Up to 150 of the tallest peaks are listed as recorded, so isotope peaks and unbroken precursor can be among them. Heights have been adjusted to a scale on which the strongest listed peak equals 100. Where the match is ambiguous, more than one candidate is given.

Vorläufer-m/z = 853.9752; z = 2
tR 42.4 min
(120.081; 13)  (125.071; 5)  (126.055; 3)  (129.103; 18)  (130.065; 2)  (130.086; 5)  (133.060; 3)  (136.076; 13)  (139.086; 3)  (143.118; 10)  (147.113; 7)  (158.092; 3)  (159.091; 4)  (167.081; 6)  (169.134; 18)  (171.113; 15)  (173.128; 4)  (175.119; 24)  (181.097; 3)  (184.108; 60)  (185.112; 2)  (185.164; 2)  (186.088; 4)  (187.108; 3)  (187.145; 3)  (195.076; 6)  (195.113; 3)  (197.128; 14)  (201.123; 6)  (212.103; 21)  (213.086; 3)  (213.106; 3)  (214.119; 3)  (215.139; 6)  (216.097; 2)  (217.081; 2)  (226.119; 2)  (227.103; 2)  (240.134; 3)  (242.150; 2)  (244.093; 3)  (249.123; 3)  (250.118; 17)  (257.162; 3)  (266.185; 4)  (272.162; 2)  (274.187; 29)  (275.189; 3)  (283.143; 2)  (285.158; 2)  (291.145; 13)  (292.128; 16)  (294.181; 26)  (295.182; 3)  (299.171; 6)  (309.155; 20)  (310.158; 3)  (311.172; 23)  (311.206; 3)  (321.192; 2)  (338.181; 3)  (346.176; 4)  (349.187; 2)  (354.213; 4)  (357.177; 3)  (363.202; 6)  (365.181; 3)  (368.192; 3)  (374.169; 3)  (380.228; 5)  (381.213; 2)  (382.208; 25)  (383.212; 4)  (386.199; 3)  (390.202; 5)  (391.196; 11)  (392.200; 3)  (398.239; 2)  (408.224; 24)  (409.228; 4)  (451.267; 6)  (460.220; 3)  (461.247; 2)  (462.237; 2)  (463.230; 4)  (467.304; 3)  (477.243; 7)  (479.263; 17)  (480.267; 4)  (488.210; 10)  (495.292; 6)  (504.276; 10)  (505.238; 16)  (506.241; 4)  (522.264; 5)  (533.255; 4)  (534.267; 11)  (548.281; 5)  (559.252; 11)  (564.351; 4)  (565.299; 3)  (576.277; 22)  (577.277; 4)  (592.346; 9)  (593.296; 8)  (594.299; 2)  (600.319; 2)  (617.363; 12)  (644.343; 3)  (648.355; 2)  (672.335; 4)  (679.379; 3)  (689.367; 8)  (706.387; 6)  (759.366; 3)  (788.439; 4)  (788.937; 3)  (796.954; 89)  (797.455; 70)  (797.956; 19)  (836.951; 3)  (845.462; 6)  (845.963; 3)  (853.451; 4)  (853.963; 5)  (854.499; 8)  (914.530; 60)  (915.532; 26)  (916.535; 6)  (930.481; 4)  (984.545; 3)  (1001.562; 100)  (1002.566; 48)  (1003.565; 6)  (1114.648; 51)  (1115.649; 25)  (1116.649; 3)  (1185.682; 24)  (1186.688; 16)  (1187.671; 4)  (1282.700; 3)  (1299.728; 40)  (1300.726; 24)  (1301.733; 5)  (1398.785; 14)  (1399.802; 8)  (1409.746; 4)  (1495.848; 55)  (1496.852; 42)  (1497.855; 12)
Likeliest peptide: NPPVNAISPTVITEVR
Chance of being right: 0.99
Calculated monoisotopic mass: 1705.9363 Da | Precursor mass error: -0.3 ppm | Intensity explained: 79% | Bond coverage: 12 of 15 | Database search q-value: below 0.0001 | Observed mass: 1705.936 Da | Specificity: one end was not made by the enzyme | Residues whose order the peaks leave open: P9-V11, T13-E14
Marked peaks: y1 = 175.119, y2 = 274.187, y4 = 504.276, y5 = 617.363, y8 = 914.530, y9 = 1001.562, y10 = 1114.648, y11 = 1185.682, y12 = 1299.728, y13 = 1398.785, y14 = 1495.848, y15 2+ = 796.954, b2 = 212.103, b3 = 309.155, b4 = 408.224, b5 = 522.264, b7 = 706.387, y1-NH3 = 158.092, y2-NH3 = 257.162, y3-NH3 = 386.199, y12-NH3 = 1282.700, y15-NH3 2+ = 788.439, b2-NH3 = 195.076, b3-H2O = 291.145, b3-NH3 = 292.128, b4-NH3 = 391.196, b5-NH3 = 505.238, b6-NH3 = 576.277, b7-NH3 = 689.367, a2 = 184.108, a4 = 380.228, p-NH3 2+ = 845.462, internal PV-CO = 169.134, internal IS-CO = 173.128, internal NA = 186.088, internal IT-CO = 187.145, internal PP = 195.113, internal PV = 197.128, internal IS = 201.123, internal VN = 214.119, internal IT = 215.139, internal AIS = 272.162, internal PPV = 294.181, internal NAI = 299.171, internal PVN = 311.172, internal PVNA = 382.208, internal VNAI = 398.239, internal PPVNA = 479.263, internal PVNAI = 495.292, internal PPVNAI = 592.346, a2 M+1 = 185.112, b2 M+1 = 213.106, y2 M+1 = 275.189, internal PPV M+1 = 295.182, b3 M+1 = 310.158, internal PVNA M+1 = 383.212, b4-NH3 M+1 = 392.200, b4 M+1 = 409.228, internal PPVNA M+1 = 480.267, b5-NH3 M+1 = 506.241, b6-NH3 M+1 = 577.277, y15-NH3 2+ M+1 = 788.937, y15 2+ M+1 = 797.455, y15 2+ M+2 = 797.956, p-NH3 2+ M+1 = 845.963, y8 M+1 = 915.532, y8 M+2 = 916.535, y9 M+1 = 1002.566, y9 M+2 = 1003.565, y10 M+1 = 1115.649, y10 M+2 = 1116.649, y11 M+1 = 1186.688, y12 M+1 = 1300.726, y12 M+2 = 1301.733, y14 M+1 = 1496.852, y14 M+2 = 1497.855

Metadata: The biological source of the sample is Mus musculus. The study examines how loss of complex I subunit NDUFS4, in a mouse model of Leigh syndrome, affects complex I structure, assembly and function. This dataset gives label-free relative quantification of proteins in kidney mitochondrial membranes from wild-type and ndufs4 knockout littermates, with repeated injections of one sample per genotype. Sample details: material: kidney mitochondrial membranes; genotype: wild type; health: healthy; time: age 4-5 weeks. Proteins were cut into peptides with trypsin. MS instrument: Q Exactive HF | fragmentation: HCD.